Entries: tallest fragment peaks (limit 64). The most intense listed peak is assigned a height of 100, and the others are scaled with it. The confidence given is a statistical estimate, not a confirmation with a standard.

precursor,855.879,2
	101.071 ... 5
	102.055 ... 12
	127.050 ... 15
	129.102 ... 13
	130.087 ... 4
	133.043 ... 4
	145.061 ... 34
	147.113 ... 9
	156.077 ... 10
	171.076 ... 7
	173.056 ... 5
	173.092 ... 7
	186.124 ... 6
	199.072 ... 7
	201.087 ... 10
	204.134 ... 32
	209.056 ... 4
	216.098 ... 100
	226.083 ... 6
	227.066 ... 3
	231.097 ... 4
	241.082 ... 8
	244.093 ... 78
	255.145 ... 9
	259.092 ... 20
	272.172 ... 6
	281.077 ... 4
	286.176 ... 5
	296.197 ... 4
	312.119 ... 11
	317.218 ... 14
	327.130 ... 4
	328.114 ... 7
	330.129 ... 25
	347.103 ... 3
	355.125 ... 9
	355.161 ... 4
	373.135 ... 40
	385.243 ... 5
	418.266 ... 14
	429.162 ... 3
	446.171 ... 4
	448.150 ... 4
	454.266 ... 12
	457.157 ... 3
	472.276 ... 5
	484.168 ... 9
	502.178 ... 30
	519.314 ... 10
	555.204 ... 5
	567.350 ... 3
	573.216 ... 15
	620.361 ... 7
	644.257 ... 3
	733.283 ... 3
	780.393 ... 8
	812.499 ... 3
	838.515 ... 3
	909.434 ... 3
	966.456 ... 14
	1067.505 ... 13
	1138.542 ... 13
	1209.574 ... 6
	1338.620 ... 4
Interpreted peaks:
m/z 147.113: y1 +K
m/z 204.134: y2 +G
m/z 317.218: y3 +L
m/z 418.266: y4 +T
m/z 519.314: y5 +T
m/z 620.361: y6 +T
m/z 780.393: y7 +C(+57.02)
m/z 909.434: y8 +E
m/z 966.456: y9 +G
m/z 1067.505: y10 +T
m/z 1138.542: y11 +A
m/z 1209.574: y12 +A
m/z 1338.620: y13 +E
m/z 173.056: b1 +(+57.02)-D
m/z 244.093: b2 +A
m/z 373.135: b3 +E
m/z 502.178: b4 +E
m/z 573.216: b5 +A
m/z 644.257: b6 +A
m/z 129.102: y1-H2O
m/z 130.087: y1-NH3
m/z 186.124: y2-H2O
m/z 226.083: b2-H2O
m/z 355.125: b3-H2O
m/z 484.168: b4-H2O
m/z 555.204: b5-H2O
m/z 145.061: a1
m/z 216.098: a2
m/z 173.092: internal AT
m/z 201.087: internal AE
m/z 231.097: internal EE-CO
m/z 241.082: internal EE-H2O
m/z 259.092: internal EE
m/z 312.119: internal AEE-H2O
m/z 330.129: internal AEE
m/z 347.103: internal GEC(+57.02)
m/z 448.150: internal TGEC(+57.02)
m/z 102.055: imm(E)
m/z 133.043: imm(C(cam))
Candidate peptides:
- (+57.02)-DAEEAATGEC(+57.02)TTTLGK | 70%
- D(+57.02)AEEAATGEC(+57.02)TTTLGK | 15%
Measured neutral mass: 1709.743 Da

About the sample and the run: The material is from Rattus norvegicus. The sample: method: nanoLC-MS/MS, data-dependent acquisition, label-free. Digestion protease: trypsin.